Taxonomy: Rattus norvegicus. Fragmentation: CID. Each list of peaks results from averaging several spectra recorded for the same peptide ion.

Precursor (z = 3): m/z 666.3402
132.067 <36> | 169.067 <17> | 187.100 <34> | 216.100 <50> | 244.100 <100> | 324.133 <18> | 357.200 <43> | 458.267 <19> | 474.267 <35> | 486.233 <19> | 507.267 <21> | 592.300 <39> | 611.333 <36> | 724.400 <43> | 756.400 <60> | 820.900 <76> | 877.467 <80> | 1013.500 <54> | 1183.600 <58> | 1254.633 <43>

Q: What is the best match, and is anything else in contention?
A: GWLEGSLAGLC[+57.0215]ELHWLR (0.99)

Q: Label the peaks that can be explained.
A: 474.267 -> y3, 611.333 -> y4, 724.400 -> y5, 1013.500 -> y7, 507.267 -> y7^2, 1183.600 -> y9, 592.300 -> y9^2, 1254.633 -> y10, 756.400 -> y13^2, 820.900 -> y14^2, 877.467 -> y15^2, 244.100 -> b2, 357.200 -> b3, 486.233 -> b4